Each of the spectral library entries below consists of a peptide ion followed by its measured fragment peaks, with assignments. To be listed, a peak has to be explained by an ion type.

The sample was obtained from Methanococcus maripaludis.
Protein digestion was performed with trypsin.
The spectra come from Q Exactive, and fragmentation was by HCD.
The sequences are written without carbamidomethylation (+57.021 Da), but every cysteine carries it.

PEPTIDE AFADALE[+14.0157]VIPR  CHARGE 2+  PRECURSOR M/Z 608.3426
BEGIN PEAKS
86.097; 47 "immonium L/I"
120.081; 81 "immonium F"
157.134; 5 "internal AL-CO"
175.119; 17 "y1"
185.129; 4 "internal AL"
185.165; 12 "internal VI-CO"
187.072; 5 "internal AD"
191.118; 100 "a2"
213.160; 5 "internal VI"
219.113; 64 "b2"
255.146; 15 "y2-NH3"
258.109; 12 "internal ADA"
272.172; 40 "y2"
290.150; 11 "b3"
328.188; 6 "internal ALE[+14.0157]"
334.141; 9 "internal FAD"
368.231; 4 "y3-NH3"
371.193; 4 "internal ADAL"
385.257; 24 "y3"
405.178; 11 "b4"
476.215; 5 "b5"
484.325; 27 "y4"
627.384; 62 "y5"
740.468; 46 "y6"
811.505; 45 "y7"
926.533; 48 "y8"
997.569; 72 "y9"
END PEAKS
Estimated probability: 0.90